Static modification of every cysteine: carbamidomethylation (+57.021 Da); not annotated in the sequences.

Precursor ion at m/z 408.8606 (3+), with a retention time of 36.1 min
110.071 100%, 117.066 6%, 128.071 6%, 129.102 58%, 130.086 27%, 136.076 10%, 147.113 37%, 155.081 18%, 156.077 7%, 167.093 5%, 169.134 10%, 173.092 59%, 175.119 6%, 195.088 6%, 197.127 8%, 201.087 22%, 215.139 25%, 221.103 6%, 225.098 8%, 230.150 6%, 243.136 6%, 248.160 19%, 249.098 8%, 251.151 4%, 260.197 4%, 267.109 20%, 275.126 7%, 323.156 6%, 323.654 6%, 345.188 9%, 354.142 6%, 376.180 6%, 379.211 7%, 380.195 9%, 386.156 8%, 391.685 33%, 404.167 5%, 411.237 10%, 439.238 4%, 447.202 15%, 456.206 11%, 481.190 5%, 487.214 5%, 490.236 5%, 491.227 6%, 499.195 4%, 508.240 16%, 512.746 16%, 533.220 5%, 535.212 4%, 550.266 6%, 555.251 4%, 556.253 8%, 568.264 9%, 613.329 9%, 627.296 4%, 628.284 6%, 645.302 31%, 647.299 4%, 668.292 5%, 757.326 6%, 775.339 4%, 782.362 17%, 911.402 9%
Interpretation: AEIEHHEMTK, probability 99%
Mods: none | Molecular formula: C51H81N15O18S | Calculated monoisotopic mass: 1223.5605 Da | Mass error: -0.4 ppm | Explained intensity: 72% | From protein: Protein polybromo-1 (Pbrm1, Q8BSQ9) | Neutral mass: 1223.560 Da
Fragment matches: 110.071 imm. H; 129.102 y1-H2O; 130.086 y1-NH3; 147.113 y1; 173.092 a2; 201.087 b2; 215.139 int EI-CO; 230.150 y2-H2O; 243.136 int EI; 248.160 y2; 249.098 int EH-H2O; 267.109 int EH; 275.126 int HH; 323.156 y5²⁺; 380.195 int IEH; 386.156 int EHH-H2O; 391.685 y6²⁺; 404.167 int EHH; 447.202 y7-H2O²⁺; 456.206 y7²⁺; 490.236 y4-H2O; 499.195 int HEMT; 508.240 y4; 512.746 y8²⁺; 568.264 y9-H2O²⁺; 627.296 y5-H2O; 645.302 y5; 782.362 y6; 911.402 y7

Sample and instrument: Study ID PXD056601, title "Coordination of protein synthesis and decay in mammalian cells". The specimen is from Mus musculus. Digestion was done with trypsin. Run on Orbitrap Exploris 480, fragmented with HCD.